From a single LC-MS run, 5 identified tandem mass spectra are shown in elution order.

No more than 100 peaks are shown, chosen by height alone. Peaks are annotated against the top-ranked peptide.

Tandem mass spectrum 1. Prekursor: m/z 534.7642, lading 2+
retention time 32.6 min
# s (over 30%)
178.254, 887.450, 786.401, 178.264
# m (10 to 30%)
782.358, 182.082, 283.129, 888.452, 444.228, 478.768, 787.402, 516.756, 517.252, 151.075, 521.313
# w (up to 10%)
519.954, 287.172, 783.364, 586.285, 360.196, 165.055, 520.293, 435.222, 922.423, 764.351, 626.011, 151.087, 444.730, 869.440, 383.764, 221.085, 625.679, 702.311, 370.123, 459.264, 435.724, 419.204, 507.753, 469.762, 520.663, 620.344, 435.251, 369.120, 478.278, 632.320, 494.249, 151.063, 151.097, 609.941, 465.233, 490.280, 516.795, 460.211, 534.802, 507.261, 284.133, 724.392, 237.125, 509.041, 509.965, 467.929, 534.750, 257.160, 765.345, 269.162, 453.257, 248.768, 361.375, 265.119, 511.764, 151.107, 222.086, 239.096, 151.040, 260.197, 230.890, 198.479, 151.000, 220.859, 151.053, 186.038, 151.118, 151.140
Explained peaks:
- 182.082: y1 +Y
- 283.129: y2 +T
- 782.358: y7
- 287.172: b3 +KSA
- 586.285: b6 +PSD
- 786.401: b8 +SL
- 887.450: b9 +T
- 444.228: b9^2+
- 265.119: y2-18
- 465.233: y4-18
- 764.351: y7-18
- 922.423: y9-18
- 269.162: b3-18
- 869.440: b9-18
- 435.222: b9-18^2+
- 284.133: y2 isotope
- 435.724: b9-18^2+ isotope
- 444.730: b9^2+ isotope
- 783.364: y7 isotope
- 787.402: b8 isotope
- 888.452: b9 isotope
Matches:
1. KSAPSDSLTY: high, 90%
Monoisotopic mass: 1067.5135 Da

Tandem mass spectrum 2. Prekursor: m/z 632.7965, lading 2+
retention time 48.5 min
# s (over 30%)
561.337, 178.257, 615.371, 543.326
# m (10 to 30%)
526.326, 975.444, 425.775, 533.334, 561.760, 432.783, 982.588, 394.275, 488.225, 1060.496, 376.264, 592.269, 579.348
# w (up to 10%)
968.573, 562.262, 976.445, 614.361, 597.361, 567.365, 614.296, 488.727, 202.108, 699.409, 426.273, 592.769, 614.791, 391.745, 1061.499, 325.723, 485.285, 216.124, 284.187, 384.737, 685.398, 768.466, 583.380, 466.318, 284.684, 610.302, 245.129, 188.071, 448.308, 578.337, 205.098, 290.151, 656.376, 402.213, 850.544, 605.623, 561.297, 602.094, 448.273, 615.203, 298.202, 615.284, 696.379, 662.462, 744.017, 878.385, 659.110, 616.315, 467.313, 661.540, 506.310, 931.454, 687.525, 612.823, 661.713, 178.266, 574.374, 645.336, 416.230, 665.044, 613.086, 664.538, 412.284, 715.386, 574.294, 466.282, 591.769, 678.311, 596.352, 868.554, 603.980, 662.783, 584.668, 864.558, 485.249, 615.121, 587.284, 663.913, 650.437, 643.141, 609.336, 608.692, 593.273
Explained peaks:
- 205.098: y1 +W
- 678.311: y5
- 878.385: y7 +AE
- 975.444: y8 +P
- 488.225: y8^2+
- 561.760: y9^2+ +F
- 290.151: b3 +AAF
- 587.284: b6 +PAE
- 715.386: b7 +K
- 931.454: b9 +ES
- 1060.496: b10 +E
- 488.727: y8^2+ isotope
- 562.262: y9^2+ isotope
- 976.445: y8 isotope
- 1061.499: b10 isotope
Matches:
1. AAFPAEKESEW: high, 90%
Monoisotopic mass: 1263.5772 Da

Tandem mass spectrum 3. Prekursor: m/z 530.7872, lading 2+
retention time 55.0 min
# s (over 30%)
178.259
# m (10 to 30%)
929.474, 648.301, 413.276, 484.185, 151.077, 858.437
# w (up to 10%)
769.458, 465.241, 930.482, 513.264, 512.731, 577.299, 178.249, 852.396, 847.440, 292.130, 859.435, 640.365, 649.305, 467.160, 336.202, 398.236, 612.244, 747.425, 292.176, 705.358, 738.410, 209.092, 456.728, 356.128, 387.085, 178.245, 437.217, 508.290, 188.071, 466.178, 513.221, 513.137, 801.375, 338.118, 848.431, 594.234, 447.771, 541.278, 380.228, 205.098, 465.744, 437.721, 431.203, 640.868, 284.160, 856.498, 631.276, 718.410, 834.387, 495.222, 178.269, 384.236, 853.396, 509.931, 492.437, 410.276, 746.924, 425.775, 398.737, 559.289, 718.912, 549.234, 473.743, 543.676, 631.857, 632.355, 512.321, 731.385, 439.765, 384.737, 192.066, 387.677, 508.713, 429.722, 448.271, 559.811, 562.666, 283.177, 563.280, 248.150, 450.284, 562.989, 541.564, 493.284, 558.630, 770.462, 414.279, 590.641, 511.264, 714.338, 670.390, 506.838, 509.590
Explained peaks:
- 413.276: y4
- 205.098: b2 +GF
- 292.130: b3 +S
- 648.301: b6 +ELN
- 858.437: b8 +PL
- 929.474: b9 +A
- 631.276: b6-17
- 414.279: y4 isotope
- 649.305: b6 isotope
- 859.435: b8 isotope
- 930.482: b9 isotope
Matches:
1. GFSELNPLAL: high, 95%
Monoisotopic mass: 1059.5601 Da

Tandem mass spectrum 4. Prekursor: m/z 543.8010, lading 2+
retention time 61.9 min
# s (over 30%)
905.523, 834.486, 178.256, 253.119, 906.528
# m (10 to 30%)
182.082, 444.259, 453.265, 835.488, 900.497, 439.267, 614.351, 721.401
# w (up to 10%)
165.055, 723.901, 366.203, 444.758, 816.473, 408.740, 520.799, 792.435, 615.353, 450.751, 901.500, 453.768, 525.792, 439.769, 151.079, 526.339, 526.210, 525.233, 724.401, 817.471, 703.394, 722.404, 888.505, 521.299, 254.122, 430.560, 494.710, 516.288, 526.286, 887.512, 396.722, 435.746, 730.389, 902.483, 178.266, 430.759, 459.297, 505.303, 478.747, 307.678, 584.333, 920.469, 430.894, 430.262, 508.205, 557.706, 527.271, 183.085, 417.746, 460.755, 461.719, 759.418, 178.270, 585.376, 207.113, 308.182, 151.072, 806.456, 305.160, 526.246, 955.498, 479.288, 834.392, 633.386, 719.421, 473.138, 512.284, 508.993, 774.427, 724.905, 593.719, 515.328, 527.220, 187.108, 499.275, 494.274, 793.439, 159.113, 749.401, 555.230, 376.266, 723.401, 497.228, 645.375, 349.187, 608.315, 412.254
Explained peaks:
- 182.082: y1 +Y
- 253.119: y2 +A
- 366.203: y3 +L
- 479.288: y4 +L
- 730.389: y6 +HN
- 900.497: y8 +GI
- 450.751: y8^2+
- 187.108: b2 +SV
- 494.274: b5 +GIH
- 608.315: b6 +N
- 721.401: b7 +L
- 834.486: b8 +L
- 417.746: b8^2+
- 905.523: b9 +A
- 453.265: b9^2+
- 703.394: b7-18
- 816.473: b8-18
- 408.740: b8-18^2+
- 887.512: b9-18
- 444.259: b9-18^2+
- 159.113: a2
- 412.254: NLLA internal
- 183.085: y1 isotope
- 254.122: y2 isotope
- 444.758: b9-18^2+ isotope
- 453.768: b9^2+ isotope
- 722.404: b7 isotope
- 723.401: b7 2nd isotope
- 817.471: b8-18 isotope
- 835.488: b8 isotope
- 901.500: y8 isotope
- 906.528: b9 isotope
Matches:
1. SVGIHNLLAY: very high, 99%
Monoisotopic mass: 1085.5869 Da

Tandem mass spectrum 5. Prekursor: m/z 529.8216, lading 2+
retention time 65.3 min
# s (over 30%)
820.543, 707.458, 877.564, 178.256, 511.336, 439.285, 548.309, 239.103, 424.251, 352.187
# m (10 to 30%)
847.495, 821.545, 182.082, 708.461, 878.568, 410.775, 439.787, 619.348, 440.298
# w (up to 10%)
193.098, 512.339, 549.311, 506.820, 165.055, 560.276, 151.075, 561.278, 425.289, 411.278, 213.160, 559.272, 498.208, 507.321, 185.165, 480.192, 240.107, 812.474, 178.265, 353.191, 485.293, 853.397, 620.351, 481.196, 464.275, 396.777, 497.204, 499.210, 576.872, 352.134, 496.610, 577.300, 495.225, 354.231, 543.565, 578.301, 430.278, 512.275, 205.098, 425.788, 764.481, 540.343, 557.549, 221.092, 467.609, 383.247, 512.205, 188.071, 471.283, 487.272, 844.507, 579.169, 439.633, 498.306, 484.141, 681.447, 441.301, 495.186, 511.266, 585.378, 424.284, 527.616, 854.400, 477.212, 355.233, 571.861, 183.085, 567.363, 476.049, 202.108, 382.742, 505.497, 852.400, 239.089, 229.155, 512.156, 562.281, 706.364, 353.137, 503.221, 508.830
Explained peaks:
- 182.082: y1 +Y
- 239.103: y2 +G
- 352.187: y3 +L
- 548.309: y5 +PV
- 619.348: y6 +A
- 440.298: b4
- 511.336: b5 +A
- 707.458: b7 +PV
- 354.231: b7^2+
- 820.543: b8 +L
- 410.775: b8^2+
- 877.564: b9 +G
- 439.285: b9^2+
- 221.092: y2-18
- 430.278: b9-18^2+
- 185.165: VL-28 internal
- 213.160: VL internal
- 355.233: IGLA internal
- 183.085: y1 isotope
- 240.107: y2 isotope
- 353.191: y3 isotope
- 411.278: b8^2+ isotope
- 439.787: b9^2+ isotope
- 441.301: b4 isotope
- 549.311: y5 isotope
- 620.351: y6 isotope
- 708.461: b7 isotope
- 821.545: b8 isotope
- 878.568: b9 isotope
Matches:
1. RIGLAPVLGY: very high, 99%
Monoisotopic mass: 1057.6284 Da

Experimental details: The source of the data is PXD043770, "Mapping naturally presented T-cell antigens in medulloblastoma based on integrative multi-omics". The biological source of the sample is Homo sapiens. Conditions of this sample: material: brain tumor tissue; clinical group: medulloblastoma; extract: HLA class I immunoprecipitation (W6/32). Proteolytic digestion was not part of the sample preparation. Acquisition: CID on Orbitrap Fusion Lumos.